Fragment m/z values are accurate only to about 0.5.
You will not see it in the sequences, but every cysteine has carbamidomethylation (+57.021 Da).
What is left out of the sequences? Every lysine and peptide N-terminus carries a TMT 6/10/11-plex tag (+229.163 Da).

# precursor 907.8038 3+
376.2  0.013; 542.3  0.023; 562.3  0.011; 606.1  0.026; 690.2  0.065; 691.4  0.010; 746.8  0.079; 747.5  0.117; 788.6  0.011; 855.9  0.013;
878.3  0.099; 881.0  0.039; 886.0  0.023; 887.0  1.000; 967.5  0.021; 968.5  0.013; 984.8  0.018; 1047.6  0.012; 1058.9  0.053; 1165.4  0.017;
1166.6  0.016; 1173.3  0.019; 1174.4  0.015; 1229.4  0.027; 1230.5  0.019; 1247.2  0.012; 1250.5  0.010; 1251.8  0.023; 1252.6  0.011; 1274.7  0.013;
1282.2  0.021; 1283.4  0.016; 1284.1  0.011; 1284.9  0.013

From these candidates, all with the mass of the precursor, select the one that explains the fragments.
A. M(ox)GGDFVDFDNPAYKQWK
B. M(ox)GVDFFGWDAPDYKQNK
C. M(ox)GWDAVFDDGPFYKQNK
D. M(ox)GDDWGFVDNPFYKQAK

Answer: A
Ion types: b and y; matched: 13 for A, 2 for B, 3 for C and 2 for D.

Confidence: almost certain
Fragment annotation: 746.8: y8^2 | 878.3: y10^2 | 967.5: b7 | 968.5: b7 13C | 1058.9: y13^2 | 1229.4: b9 | 1230.5: b9 13C